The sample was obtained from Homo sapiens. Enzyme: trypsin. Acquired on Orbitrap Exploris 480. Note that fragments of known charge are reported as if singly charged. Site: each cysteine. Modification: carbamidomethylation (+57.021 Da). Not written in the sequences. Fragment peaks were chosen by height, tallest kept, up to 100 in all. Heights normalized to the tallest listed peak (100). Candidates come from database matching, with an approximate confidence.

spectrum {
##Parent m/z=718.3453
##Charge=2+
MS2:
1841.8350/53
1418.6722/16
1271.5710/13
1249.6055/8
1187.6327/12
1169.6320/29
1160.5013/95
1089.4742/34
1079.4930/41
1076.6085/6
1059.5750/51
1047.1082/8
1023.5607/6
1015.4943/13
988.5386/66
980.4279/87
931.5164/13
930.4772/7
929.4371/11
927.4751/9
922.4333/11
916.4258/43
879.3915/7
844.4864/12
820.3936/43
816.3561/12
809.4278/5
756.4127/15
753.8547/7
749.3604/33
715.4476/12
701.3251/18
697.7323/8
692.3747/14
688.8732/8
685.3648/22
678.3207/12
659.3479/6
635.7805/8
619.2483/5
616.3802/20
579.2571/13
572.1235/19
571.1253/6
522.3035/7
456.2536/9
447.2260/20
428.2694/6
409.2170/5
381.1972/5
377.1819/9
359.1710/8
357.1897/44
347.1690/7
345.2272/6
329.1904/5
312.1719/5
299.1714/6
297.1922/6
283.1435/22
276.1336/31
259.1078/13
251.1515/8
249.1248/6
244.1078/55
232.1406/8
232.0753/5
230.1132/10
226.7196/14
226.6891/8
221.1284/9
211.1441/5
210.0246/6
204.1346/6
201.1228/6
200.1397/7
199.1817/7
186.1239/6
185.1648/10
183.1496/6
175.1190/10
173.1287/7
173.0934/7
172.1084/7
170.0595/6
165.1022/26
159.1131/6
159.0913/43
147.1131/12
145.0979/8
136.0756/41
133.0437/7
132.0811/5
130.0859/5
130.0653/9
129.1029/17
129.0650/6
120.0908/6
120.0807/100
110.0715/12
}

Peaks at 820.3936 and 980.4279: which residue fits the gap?
The gap comes to 160.0343. The residue that fits is cysteine (C) with carbamidomethylation, residue mass 160.0306.

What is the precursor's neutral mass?
Taking the proton mass 1.00728 off the m/z and then multiplying by 2 gives 1434.676 Da.

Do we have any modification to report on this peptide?
Affirmative: oxidation on M11.

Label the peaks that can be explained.
- immonium C(cam), 133.0437
- immonium W, 159.0913
- y1+, 175.1190
- b2+, 244.1078
- y3-CH4SO+, 329.1904
- b3+, 357.1897
- b4+, 456.2536
- y5+, 579.2571
- y7-CH4SO+, 685.3648
- y7+, 749.3604
- y8+, 820.3936
- y9-CH4SO+, 916.4258
- y9+, 980.4279
- y10-CH4SO+, 1015.4943
- y10+, 1079.4930
- y12+, 1249.6055

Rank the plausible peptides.
1. WGLVCAGLADM(+15.99)AR (confidence 99%)

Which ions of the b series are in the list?
b2, b3 and b4.

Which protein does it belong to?
Mitochondrial pyruvate carrier 2 (MPC2, O95563), residues 50 to 62.

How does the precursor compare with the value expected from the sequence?
The computed m/z is 718.3447; the error is therefore +0.9 ppm.